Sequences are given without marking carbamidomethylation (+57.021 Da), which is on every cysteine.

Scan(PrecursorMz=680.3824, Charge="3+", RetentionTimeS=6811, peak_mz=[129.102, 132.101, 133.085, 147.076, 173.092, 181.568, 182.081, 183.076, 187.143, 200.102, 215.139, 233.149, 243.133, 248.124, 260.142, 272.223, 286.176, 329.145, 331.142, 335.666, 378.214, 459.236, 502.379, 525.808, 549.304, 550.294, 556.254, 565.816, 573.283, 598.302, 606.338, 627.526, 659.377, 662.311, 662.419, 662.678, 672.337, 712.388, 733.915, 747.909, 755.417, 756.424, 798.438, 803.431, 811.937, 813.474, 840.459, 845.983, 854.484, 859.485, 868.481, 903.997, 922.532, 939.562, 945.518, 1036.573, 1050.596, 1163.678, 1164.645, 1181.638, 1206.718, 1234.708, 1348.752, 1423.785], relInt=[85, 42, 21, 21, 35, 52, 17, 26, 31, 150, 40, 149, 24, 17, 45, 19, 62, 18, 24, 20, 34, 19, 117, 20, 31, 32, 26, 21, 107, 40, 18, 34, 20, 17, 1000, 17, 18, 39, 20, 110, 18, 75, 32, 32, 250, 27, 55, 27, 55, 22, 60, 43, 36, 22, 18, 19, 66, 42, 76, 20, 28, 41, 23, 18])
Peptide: AQMKNPILERLAEQIATL
How sure: secure, 98%
PTMs: none
Chemical formula: C89H155N25O27S
Precursor error: +0.4 ppm
Explained intensity: 34%
Backbone bonds with an ion: 11 of 17
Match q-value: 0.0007
Neutral mass: 2038.125 Da
Specificity: one end was not made by the enzyme
Residues the ladder does not order: A1-Q2, I7-R10, L11-E13
Peak identities:
- y(1), 132.101
- b(2)-NH3, 183.076
- b(2), 200.102
- y(2)-H2O, 215.139
- y(2), 233.149
- y(3)-H2O, 286.176
- int. AEQ, 329.145
- b(3), 331.142
- b(6)++, 335.666
- b(4), 459.236
- b(5)-NH3, 556.254
- b(5), 573.283
- b(13)++, 747.909
- b(14)-NH3++, 803.431
- b(14)++, 811.937
- y(15)-H2O++, 845.983
- b(15)-H2O++, 859.485
- b(15)++, 868.481
- b(16)++, 903.997
- b(17)-H2O++, 945.518
- b(10), 1181.638
- b(12)-NH3, 1348.752

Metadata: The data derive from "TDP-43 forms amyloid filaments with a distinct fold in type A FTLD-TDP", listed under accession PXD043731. Organism(s): Homo sapiens. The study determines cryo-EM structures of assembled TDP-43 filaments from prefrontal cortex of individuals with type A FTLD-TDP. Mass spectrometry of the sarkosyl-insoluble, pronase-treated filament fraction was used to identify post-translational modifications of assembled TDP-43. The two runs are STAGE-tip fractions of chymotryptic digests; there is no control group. Peptides were produced with chymotrypsin as the protease. Recorded with HCD fragmentation (instrument: Orbitrap Eclipse).